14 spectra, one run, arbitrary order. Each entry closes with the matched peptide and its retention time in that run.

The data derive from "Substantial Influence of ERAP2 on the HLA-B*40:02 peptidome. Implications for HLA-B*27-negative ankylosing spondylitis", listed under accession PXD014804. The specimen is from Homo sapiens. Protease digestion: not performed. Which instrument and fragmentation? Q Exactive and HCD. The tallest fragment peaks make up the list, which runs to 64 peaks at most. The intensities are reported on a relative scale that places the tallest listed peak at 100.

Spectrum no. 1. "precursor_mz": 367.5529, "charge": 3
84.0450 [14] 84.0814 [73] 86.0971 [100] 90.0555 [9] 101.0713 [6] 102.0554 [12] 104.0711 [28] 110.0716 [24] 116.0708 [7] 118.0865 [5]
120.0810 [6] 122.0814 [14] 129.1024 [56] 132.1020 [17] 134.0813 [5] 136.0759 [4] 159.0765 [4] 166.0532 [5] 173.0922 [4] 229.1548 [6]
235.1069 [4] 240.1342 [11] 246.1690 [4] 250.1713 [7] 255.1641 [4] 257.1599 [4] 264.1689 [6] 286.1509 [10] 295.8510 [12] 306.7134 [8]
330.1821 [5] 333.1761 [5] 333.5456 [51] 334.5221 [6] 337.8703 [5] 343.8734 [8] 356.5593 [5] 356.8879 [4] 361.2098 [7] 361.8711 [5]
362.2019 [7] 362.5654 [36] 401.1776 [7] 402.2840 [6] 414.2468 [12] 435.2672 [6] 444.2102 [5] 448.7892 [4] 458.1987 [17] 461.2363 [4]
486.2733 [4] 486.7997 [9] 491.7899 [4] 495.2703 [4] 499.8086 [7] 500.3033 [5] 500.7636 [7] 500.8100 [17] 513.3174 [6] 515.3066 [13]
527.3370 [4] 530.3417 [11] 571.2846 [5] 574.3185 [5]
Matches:
#1 REKLLQKDA [0.99]
What each peak is: 90.06: y1 +A, 333.18: y3 +KD, 461.24: y4 +Q, 574.32: y5 +L, 286.15: b2 +RE, 414.25: b3 +K, 527.34: b4 +L, 264.17: b4^2+, 448.79: b7^2+ +LQK, 444.21: y4-NH3, 255.16: b4-H2O^2+, 84.05: imm E-H2O, 84.08: imm K-NH3, 86.10: imm L/I, 101.07: imm Q, 102.06: imm E
RT: 20.1 min

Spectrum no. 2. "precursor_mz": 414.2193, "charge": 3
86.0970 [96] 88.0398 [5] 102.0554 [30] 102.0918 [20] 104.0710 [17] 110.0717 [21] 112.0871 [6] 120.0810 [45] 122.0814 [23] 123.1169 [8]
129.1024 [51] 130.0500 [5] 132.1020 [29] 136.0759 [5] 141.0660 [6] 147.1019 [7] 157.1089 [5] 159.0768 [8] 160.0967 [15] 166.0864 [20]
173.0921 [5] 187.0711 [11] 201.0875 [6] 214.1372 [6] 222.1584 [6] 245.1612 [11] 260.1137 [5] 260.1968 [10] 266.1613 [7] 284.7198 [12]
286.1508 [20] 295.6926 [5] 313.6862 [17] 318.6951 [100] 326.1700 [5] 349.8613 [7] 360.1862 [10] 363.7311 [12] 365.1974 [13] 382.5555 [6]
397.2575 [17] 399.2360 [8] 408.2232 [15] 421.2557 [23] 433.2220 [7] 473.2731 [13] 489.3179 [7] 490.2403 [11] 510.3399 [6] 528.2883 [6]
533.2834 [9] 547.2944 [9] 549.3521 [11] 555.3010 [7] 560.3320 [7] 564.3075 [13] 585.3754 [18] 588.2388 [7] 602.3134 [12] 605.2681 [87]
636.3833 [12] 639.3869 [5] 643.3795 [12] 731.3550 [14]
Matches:
#1 REFGDSKRVF [0.99]
What each peak is: 166.09: y1 +F, 421.26: y3 +RV, 549.35: y4 +K, 636.38: y5 +S, 318.70: y5^2+, 286.15: b2 +RE, 433.22: b3 +F, 490.24: b4 +G, 605.27: b5 +D, 588.24: b5-NH3, 88.04: imm D, 102.06: imm E, 112.09: imm R-NH3, 120.08: imm F
RT: 39.5 min

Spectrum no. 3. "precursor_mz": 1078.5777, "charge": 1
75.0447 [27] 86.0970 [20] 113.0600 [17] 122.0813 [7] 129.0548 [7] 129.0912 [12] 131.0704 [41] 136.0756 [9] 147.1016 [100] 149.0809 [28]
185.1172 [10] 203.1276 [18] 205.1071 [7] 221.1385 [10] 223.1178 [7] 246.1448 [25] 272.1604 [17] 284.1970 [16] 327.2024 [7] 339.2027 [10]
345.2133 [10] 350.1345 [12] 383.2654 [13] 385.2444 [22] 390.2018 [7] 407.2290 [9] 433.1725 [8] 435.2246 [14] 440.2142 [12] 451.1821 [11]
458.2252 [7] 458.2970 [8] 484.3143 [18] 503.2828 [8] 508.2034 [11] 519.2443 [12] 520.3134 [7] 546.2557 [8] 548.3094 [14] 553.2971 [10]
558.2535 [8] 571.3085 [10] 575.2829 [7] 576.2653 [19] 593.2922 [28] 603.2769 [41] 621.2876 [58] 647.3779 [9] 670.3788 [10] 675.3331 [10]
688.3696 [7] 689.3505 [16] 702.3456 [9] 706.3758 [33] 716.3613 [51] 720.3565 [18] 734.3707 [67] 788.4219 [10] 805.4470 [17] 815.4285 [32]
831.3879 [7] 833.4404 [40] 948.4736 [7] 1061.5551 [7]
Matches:
#1 GEYTGLLVNL [0.99]
What each peak is: 246.14: y2 +NL, 345.21: y3 +V, 458.30: y4 +L, 350.13: b3 +GEY, 451.18: b4 +T, 508.20: b5 +G, 621.29: b6 +L, 734.37: b7 +L, 833.44: b8 +V, 327.20: y3-H2O, 603.28: b6-H2O, 716.36: b7-H2O, 815.43: b8-H2O, 593.29: a6, 706.38: a7, 805.45: a8, 1061.56: p-NH3, 272.16: internal-TGL, 284.20: internal-GLL, 383.27: internal-GLLV, 385.24: internal-TGLL, 435.22: internal-YTGL, 86.10: imm L/I, 136.08: imm Y
RT: 100.2 min

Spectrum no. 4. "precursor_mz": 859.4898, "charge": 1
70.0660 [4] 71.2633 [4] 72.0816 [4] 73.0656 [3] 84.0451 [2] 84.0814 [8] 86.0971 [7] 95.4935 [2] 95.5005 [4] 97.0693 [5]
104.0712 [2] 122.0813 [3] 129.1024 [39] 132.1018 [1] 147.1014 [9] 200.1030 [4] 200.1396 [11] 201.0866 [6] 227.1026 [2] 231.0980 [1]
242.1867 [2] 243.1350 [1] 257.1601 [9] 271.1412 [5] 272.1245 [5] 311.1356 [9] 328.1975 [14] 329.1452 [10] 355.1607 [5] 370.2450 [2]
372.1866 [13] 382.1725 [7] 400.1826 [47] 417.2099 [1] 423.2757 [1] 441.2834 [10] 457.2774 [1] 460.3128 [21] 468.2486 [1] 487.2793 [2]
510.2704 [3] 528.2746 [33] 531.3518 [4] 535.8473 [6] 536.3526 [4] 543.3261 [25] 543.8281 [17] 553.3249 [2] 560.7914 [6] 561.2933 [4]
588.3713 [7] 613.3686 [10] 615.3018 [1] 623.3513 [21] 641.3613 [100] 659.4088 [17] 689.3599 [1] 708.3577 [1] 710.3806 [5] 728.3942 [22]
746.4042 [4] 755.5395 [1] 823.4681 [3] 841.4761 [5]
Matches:
#1 AEAGAKISI [0.99]
What each peak is: 132.10: y1 +I, 460.31: y4 +KIS, 531.35: y5 +A, 588.37: y6 +G, 659.41: y7 +A, 201.09: b2 +AE, 272.12: b3 +A, 329.15: b4 +G, 400.18: b5 +A, 528.27: b6 +K, 641.36: b7 +I, 728.39: b8 +S, 311.14: b4-H2O, 382.17: b5-H2O, 510.27: b6-H2O, 623.35: b7-H2O, 710.38: b8-H2O, 372.19: a5, 613.37: a7, 841.48: p-H2O, 200.10: internal-AGA, 200.14: internal-AK, 242.19: internal-KI, 257.16: internal-GAK, 328.20: internal-AGAK, 370.25: internal-GAKI, 84.05: imm E-H2O, 84.08: imm K-NH3, 86.10: imm L/I
RT: 47.3 min

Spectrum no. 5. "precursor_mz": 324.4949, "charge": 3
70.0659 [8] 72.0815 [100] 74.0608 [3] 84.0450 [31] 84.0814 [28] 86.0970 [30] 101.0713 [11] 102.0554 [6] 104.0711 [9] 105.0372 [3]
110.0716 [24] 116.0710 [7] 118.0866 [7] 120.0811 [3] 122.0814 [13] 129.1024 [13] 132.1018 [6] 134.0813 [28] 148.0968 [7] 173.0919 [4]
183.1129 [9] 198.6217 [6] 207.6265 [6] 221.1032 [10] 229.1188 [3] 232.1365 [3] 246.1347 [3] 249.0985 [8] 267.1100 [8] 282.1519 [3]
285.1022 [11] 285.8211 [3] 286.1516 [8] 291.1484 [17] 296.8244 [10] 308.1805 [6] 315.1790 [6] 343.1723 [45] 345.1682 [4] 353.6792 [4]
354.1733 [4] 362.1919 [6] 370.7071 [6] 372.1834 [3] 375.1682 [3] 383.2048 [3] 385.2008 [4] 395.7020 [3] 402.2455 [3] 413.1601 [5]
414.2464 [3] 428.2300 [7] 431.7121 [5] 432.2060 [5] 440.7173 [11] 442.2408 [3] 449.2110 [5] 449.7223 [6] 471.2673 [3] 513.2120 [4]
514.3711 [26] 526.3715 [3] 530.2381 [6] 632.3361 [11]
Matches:
#1 REGVM[Oxidation]HQV [0.99]
What each peak is: 118.09: y1 +V, 383.20: y3 +HQ, 530.24: y4 +M[Oxidation], 286.15: b2 +RE, 343.17: b3 +G, 442.24: b4 +V, 229.12: y2-NH3, 513.21: y4-NH3, 315.18: a3, 414.25: a4, 413.16: internal-M[Oxidation]HQ, 72.08: imm V, 84.05: imm E-H2O, 101.07: imm Q, 102.06: imm E, 110.07: imm H
RT: 16.1 min

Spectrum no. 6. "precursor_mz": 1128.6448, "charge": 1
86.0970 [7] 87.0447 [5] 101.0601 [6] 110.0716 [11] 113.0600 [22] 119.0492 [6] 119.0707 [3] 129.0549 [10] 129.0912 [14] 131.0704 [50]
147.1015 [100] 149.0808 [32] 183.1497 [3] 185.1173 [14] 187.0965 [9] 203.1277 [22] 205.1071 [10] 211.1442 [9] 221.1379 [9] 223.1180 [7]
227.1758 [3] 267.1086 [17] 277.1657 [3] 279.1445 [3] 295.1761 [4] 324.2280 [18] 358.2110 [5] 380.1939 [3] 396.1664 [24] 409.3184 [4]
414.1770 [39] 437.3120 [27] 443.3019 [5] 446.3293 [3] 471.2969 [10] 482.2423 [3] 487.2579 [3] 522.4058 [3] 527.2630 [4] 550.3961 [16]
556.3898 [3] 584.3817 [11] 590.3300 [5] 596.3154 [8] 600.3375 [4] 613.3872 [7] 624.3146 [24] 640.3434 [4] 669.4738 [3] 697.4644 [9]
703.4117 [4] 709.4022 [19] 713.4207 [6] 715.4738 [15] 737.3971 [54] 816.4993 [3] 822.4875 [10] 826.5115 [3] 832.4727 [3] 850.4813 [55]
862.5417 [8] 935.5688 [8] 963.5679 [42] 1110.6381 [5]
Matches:
#1 HEFPLILIF [0.99]
What each peak is: 715.47: y6, 862.54: y7 +F, 267.11: b2 +HE, 414.18: b3 +F, 624.31: b5 +PL, 737.40: b6 +I, 850.48: b7 +L, 963.57: b8 +I, 832.47: b7-H2O, 596.32: a5, 709.40: a6, 822.49: a7, 935.57: a8, 1110.64: p-H2O, 324.23: internal-PLI, 358.21: internal-FPL, 437.31: internal-PLIL, 471.30: internal-FPLI, 487.26: internal-EFPL, 550.40: internal-PLILI, 86.10: imm L/I, 110.07: imm H
RT: 120.6 min

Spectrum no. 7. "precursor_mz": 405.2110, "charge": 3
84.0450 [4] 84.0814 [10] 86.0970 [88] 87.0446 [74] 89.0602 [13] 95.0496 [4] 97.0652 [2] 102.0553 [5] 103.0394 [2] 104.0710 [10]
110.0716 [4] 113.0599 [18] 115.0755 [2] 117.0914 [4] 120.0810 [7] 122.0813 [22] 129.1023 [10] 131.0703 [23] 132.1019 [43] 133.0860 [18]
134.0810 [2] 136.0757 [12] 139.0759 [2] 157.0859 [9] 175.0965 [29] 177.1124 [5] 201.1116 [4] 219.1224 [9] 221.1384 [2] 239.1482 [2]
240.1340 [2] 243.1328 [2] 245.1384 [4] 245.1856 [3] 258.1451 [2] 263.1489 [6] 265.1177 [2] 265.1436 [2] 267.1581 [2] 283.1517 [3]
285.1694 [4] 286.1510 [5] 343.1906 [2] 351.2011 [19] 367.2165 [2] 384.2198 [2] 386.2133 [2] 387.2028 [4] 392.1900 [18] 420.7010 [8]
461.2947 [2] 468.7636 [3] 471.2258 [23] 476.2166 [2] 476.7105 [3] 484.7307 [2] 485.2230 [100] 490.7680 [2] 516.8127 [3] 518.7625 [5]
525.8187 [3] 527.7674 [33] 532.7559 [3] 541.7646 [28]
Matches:
#1 REREPDGELL [0.99]
What each peak is: 132.10: y1 +L, 245.19: y2 +L, 286.15: b2 +RE, 392.19: b6^2+, 420.70: b7^2+ +G, 485.22: b8^2+ +E, 541.76: b9^2+ +L, 476.22: b8-H2O^2+, 476.71: b8-NH3^2+, 532.76: b9-H2O^2+, 243.13: internal-EL, 84.05: imm E-H2O, 86.10: imm L/I, 102.06: imm E
RT: 42.6 min

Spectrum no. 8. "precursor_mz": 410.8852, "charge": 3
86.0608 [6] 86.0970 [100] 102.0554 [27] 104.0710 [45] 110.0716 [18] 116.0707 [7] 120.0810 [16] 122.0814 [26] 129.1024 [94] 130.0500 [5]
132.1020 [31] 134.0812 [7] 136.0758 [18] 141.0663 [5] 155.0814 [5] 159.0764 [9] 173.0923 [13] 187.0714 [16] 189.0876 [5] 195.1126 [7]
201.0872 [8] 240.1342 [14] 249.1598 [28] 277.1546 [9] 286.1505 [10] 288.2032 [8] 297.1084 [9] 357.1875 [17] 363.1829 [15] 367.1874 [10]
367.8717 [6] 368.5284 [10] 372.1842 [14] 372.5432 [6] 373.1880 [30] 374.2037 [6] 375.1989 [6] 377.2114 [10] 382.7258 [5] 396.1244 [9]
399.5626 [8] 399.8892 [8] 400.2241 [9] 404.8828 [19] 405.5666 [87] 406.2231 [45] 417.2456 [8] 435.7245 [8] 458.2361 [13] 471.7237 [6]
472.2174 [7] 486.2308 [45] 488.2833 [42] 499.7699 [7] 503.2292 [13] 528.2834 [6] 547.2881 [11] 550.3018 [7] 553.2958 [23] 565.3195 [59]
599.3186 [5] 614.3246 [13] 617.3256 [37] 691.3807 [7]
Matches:
#1 REAEKEAERL [0.99]
What each peak is: 132.10: y1 +L, 288.20: y2 +R, 417.25: y3 +E, 488.28: y4 +A, 617.33: y5 +E, 286.15: b2 +RE, 357.19: b3 +A, 486.23: b4 +E, 614.32: b5 +K, 372.18: b6^2+ +E, 599.32: y5-H2O, 363.18: b6-H2O^2+, 458.24: a4, 404.88: p-H2O^3+, 86.10: imm L/I, 102.06: imm E
RT: 23.0 min

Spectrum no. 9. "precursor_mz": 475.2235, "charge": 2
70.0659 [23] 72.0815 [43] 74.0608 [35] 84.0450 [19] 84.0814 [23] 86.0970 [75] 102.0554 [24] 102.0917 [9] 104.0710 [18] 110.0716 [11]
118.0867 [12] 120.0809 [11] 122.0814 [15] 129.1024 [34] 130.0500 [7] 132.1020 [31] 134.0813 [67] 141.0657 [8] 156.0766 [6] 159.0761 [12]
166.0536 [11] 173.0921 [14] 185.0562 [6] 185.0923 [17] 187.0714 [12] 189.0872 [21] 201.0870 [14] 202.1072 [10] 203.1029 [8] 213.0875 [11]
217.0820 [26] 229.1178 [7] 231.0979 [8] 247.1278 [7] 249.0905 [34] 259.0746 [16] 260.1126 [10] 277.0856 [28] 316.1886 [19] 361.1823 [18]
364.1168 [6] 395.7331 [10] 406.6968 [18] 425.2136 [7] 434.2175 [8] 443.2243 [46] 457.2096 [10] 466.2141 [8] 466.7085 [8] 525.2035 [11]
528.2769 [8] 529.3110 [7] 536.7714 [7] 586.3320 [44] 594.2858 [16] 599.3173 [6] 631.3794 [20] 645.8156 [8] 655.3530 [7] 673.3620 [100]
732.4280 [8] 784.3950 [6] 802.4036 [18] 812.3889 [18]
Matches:
#1 M[Oxidation]ESGGRPSL [0.99]
What each peak is: 132.10: y1 +L, 316.19: y3 +PS, 529.31: y5 +GR, 586.33: y6 +G, 673.36: y7 +S, 802.40: y8 +E, 277.09: b2 +M[Oxidation]E, 364.12: b3 +S, 655.35: y7-H2O, 784.40: y8-H2O, 213.09: b2-CH4SO, 259.07: b2-H2O, 249.09: a2, 443.22: p-CH4SO^2+, 466.21: p-H2O^2+, 466.71: p-NH3^2+, 70.07: imm P, 84.05: imm E-H2O, 86.10: imm L/I, 102.06: imm E
RT: 31.9 min

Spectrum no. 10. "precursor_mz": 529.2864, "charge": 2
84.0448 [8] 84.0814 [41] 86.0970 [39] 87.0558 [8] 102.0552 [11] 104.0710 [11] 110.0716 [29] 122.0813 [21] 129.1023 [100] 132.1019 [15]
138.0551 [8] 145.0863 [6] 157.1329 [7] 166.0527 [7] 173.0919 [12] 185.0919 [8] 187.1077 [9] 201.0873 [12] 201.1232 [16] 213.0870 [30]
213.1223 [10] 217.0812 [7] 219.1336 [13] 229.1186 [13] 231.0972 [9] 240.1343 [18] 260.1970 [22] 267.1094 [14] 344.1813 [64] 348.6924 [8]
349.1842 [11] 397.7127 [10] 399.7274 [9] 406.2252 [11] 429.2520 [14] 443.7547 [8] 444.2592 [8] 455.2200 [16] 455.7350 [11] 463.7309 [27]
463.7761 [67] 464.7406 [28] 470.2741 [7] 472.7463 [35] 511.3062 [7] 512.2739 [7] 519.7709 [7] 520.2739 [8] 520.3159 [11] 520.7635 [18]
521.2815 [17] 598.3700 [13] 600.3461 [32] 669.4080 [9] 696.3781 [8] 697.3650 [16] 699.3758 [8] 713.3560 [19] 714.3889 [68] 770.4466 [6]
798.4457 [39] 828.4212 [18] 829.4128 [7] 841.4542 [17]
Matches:
#1 REVSKNPDL [0.99]
What each peak is: 132.10: y1 +L, 344.18: y3 +PD, 600.35: b5, 714.39: b6 +N, 406.23: b7^2+ +P, 229.12: y2-H2O, 455.22: b4-NH3, 696.38: b6-H2O, 697.37: b6-NH3, 348.69: b6-H2O^2+, 349.18: b6-NH3^2+, 397.71: b7-NH3^2+, 84.04: imm E-H2O, 84.08: imm K-NH3, 86.10: imm L/I, 87.06: imm N, 102.06: imm E
RT: 25.3 min

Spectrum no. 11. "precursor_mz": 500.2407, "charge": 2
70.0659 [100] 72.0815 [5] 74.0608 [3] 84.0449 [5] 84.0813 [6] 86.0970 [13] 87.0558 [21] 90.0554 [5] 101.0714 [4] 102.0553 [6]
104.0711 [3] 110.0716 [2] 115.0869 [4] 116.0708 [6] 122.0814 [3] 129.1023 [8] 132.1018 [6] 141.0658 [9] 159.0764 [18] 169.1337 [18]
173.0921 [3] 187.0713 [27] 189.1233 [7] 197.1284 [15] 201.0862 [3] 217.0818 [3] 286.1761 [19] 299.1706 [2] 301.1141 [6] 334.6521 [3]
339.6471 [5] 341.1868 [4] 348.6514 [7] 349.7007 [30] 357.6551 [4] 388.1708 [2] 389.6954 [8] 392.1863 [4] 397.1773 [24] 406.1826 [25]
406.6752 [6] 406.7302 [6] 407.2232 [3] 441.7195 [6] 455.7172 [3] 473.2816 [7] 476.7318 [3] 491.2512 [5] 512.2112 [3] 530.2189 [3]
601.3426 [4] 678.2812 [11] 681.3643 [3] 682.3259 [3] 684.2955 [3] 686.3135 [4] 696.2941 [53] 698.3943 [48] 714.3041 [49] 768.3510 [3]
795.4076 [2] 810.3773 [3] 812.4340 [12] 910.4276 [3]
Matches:
#1 EERDPSPVA [0.99]
What each peak is: 90.06: y1 +A, 189.12: y2 +V, 286.18: y3 +P, 530.22: b4, 714.30: b6 +PS, 357.66: b6^2+, 406.18: b7^2+ +P, 910.43: b8 +V, 455.72: b8^2+, 512.21: b4-H2O, 696.29: b6-H2O, 348.65: b6-H2O^2+, 102.06: a1, 686.31: a6, 169.13: internal-PV-CO, 197.13: internal-PV, 70.07: imm P, 72.08: imm V, 84.04: imm E-H2O
Apparently also in the isolation window: GENPQRQGL (2+), giving 132.10: y1, 187.07: b2, 301.11: b3, 473.28: y4, 601.34: y5, 682.33: b6, 698.39: y6, 812.43: y7
RT: 27.6 min

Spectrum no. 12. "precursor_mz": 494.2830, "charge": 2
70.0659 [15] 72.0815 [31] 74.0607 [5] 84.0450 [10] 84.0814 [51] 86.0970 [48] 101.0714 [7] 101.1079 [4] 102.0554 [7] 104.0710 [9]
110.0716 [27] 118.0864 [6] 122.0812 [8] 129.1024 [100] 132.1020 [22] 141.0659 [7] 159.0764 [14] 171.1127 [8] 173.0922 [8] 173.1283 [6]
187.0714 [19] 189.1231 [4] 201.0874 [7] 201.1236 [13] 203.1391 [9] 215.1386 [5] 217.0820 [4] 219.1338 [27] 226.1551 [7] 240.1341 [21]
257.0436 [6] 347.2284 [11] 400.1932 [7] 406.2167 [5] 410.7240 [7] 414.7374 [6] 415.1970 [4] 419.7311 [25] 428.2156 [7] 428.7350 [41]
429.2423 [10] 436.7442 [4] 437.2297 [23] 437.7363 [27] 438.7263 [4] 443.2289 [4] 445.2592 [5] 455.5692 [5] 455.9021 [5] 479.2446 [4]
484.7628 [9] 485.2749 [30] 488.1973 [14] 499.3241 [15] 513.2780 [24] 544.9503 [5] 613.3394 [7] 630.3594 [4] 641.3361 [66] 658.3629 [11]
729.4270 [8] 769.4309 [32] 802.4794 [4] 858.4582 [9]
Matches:
#1 RENIQKSL [0.99]
What each peak is: 132.10: y1 +L, 219.13: y2 +S, 347.23: y3 +K, 400.19: b3 +REN, 513.28: b4 +I, 641.34: b5 +Q, 769.43: b6 +K, 428.74: b7^2+ +S, 201.12: y2-H2O, 419.73: b7-H2O^2+, 613.34: a5, 485.27: p-H2O^2+, 84.05: imm E-H2O, 84.08: imm K-NH3, 86.10: imm L/I, 101.07: imm Q, 101.11: imm K, 102.06: imm E
RT: 28.3 min

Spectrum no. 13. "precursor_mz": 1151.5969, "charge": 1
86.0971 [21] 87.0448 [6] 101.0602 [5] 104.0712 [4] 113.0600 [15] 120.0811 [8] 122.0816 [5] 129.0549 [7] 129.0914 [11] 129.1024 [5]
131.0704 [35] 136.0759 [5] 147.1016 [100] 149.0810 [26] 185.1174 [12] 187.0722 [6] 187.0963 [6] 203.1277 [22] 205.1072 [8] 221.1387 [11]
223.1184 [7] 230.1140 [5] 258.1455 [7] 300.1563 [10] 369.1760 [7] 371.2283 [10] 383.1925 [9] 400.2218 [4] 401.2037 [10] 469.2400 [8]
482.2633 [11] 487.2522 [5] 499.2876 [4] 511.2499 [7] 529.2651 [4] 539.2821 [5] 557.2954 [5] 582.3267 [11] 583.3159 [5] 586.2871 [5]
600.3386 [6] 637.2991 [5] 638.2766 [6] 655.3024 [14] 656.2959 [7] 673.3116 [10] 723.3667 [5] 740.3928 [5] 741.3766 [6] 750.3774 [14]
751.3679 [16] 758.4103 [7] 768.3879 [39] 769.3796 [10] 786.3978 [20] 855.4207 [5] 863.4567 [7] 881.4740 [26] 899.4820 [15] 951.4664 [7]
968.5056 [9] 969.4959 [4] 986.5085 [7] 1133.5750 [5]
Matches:
#1 GELTQGSLLSF [0.99]
What each peak is: 187.07: b2 +GE, 300.16: b3 +L, 401.20: b4 +T, 529.27: b5 +Q, 586.29: b6 +G, 673.31: b7 +S, 786.40: b8 +L, 899.48: b9 +L, 986.51: b10 +S, 511.25: b5-H2O, 655.30: b7-H2O, 656.30: b7-NH3, 768.39: b8-H2O, 769.38: b8-NH3, 881.47: b9-H2O, 968.51: b10-H2O, 969.50: b10-NH3, 758.41: a8, 1133.58: p-H2O, 258.15: internal-GSL, 371.23: internal-GSLL, 400.22: internal-LTQG, 86.10: imm L/I, 120.08: imm F
RT: 96.6 min

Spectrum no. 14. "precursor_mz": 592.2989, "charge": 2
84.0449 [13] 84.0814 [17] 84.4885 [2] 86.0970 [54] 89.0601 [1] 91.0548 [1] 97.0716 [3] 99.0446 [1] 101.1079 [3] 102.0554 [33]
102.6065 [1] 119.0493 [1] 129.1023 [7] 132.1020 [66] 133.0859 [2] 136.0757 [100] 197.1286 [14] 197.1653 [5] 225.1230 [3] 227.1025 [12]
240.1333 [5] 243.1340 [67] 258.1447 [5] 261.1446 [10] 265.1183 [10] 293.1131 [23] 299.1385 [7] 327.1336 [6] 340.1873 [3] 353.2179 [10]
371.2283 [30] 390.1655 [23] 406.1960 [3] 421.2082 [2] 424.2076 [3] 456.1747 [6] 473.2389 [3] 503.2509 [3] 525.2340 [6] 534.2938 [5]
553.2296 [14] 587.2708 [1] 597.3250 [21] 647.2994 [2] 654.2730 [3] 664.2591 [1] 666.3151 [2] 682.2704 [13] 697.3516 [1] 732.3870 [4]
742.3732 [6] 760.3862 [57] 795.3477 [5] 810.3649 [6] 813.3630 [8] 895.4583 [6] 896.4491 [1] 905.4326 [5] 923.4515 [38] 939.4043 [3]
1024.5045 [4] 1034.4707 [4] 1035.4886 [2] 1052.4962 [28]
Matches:
#1 KELPEYYEL [0.99]
What each peak is: 132.10: y1 +L, 261.14: y2 +E, 424.21: y3 +Y, 587.27: y4 +Y, 813.36: y6 +PE, 258.14: b2 +KE, 371.23: b3 +L, 597.33: b5 +PE, 760.39: b6 +Y, 923.45: b7 +Y, 1052.50: b8 +E, 243.13: y2-H2O, 406.20: y3-H2O, 795.35: y6-H2O, 240.13: b2-H2O, 353.22: b3-H2O, 742.37: b6-H2O, 905.43: b7-H2O, 101.11: a1, 732.39: a6, 895.46: a7, 1024.50: a8, 227.10: internal-PE, 265.12: internal-EY-CO, 293.11: internal-EY, 299.14: internal-YY-CO, 327.13: internal-YY, 340.19: internal-ELP, 390.17: internal-PEY, 456.17: internal-EYY, 503.25: internal-LPEY, 553.23: internal-PEYY, 682.27: internal-PEYYE, 84.04: imm E-H2O, 84.08: imm K-NH3, 86.10: imm L/I, 102.06: imm E, 136.08: imm Y
RT: 71.9 min